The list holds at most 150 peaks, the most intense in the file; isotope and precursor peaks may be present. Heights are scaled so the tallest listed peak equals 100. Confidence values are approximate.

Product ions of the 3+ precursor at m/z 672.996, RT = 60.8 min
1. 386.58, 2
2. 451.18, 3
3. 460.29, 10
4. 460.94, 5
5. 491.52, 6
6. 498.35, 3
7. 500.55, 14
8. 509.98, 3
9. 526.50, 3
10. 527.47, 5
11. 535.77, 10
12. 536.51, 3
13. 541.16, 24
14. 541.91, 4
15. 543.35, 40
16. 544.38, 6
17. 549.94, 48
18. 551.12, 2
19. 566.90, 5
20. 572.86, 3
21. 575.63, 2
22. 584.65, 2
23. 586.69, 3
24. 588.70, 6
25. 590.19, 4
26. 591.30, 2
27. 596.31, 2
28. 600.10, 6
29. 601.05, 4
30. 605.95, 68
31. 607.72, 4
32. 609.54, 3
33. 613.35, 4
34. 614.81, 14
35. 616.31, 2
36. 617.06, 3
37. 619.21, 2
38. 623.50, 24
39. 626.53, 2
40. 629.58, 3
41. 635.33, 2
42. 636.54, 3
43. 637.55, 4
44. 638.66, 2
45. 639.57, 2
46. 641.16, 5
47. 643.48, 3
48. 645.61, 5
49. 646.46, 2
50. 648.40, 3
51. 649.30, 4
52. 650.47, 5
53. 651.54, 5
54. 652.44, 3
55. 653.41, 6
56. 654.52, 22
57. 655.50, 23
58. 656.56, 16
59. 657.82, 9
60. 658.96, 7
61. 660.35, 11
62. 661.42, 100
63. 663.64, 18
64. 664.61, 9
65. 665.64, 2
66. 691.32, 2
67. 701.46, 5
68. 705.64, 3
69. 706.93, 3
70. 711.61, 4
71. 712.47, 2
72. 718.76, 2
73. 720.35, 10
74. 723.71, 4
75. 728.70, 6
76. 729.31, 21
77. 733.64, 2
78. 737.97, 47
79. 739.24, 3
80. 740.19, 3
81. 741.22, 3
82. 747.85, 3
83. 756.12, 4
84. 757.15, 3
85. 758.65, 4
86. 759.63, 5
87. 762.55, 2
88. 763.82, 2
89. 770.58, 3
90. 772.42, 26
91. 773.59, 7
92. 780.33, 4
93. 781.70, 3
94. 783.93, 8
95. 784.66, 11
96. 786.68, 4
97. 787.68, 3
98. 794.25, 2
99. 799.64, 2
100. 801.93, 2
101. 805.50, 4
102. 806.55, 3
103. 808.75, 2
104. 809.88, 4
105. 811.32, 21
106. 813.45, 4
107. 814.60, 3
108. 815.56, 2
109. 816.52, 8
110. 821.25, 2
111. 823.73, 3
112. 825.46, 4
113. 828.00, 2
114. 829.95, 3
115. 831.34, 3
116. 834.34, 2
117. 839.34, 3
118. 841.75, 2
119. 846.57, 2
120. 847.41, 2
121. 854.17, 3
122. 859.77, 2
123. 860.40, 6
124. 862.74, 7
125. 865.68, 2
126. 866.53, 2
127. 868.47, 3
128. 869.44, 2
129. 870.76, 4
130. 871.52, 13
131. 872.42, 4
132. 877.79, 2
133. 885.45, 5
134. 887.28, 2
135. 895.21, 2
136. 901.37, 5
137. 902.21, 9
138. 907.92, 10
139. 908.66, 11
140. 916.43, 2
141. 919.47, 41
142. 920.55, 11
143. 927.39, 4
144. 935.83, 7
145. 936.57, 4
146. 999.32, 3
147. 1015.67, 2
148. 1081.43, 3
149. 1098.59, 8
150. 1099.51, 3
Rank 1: QFHDDIENVFTQPGLEK
Reliability: firm, 99%
Mods: none | Elemental formula: C90H133N23O30 | Explained intensity: 26% | Bonds covered: 5 of 16 | From protein: EF-hand domain-containing protein (CGI_10020924, K1PW59) | Protein positions: 586-602 | Protein's organism: Magallana gigas | Measured neutral mass: 2015.966 Da
Matched peaks: 460.29 y8^2, 500.55 b8^2, 543.35 y5, 544.38 y5 isotope, 549.94 b9^2, 623.50 b10^2, 737.97 b12^2, 772.42 y7, 773.59 y7 isotope, 871.52 b15^2 or y15^2, 885.45 b7, 919.47 y8, 920.55 y8 isotope

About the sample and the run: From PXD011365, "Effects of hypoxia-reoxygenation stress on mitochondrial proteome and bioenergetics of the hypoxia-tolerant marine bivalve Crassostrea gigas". Sample origin: Magallana gigas. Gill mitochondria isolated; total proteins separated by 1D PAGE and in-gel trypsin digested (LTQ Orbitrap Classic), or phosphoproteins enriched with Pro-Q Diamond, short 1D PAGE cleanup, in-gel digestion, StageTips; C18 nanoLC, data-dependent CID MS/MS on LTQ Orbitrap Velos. The sample: material: gill mitochondria. Enzyme: trypsin. The spectra were recorded with CID fragmentation. Fragments were measured at unit resolution, so match them within 0.5 m/z.